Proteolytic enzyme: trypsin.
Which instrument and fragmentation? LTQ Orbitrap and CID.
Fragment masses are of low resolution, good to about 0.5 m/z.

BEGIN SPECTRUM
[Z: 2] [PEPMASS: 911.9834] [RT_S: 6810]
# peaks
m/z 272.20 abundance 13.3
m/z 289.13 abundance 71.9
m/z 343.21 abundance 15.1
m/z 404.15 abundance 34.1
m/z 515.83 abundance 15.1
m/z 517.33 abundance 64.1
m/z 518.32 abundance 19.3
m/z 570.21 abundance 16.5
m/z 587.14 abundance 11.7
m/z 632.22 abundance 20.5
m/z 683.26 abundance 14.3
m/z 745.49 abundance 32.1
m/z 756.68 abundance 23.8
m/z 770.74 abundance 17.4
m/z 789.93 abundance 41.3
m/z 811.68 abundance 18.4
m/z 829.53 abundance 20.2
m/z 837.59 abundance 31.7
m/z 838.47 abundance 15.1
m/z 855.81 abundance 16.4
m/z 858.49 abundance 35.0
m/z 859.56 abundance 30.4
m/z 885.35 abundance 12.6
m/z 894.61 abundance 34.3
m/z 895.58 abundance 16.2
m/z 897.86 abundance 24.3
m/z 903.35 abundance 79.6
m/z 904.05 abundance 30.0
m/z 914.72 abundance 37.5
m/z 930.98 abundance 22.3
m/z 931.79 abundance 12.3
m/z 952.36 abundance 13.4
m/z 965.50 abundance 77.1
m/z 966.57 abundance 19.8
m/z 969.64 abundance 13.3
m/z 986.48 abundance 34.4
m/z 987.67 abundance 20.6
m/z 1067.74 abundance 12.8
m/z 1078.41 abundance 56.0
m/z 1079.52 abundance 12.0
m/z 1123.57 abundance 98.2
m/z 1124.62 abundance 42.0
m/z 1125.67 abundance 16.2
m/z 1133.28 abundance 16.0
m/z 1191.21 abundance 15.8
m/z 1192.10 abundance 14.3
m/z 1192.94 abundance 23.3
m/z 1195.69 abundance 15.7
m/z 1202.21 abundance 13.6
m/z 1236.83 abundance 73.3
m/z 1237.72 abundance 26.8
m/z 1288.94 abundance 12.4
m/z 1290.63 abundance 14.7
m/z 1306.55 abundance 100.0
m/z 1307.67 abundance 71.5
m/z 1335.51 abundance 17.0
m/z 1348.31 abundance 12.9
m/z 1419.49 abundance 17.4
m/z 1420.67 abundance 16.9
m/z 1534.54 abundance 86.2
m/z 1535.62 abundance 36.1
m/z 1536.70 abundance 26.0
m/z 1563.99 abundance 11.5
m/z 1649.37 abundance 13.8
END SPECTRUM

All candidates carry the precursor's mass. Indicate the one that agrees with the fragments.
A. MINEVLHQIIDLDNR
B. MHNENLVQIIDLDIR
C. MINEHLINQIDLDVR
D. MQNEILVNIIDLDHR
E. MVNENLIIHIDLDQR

(A)

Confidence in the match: 99%
Explained peaks:
y2: 289.13
y3: 404.15
y4: 517.33
y5: 632.22
y6: 745.49
y7: 858.49
y8: 986.48
y9: 1123.57
y10: 1236.83
y11: 1335.51
y13^2+: 789.93
b5: 587.14
b8: 965.50
b9: 1078.41
b11: 1306.55
b13: 1534.54
y2-NH3: 272.20
b5-NH3: 570.21
b6-NH3: 683.26
b7 or y14-H2O^2+: 837.59
precursor-H2O^2+: 903.35
y4 13C: 518.32
b8 13C: 966.57
y8 13C: 987.67
b9 13C: 1079.52
y9 13C: 1124.62
y10 13C: 1237.72
b11 13C: 1307.67
b13 13C: 1535.62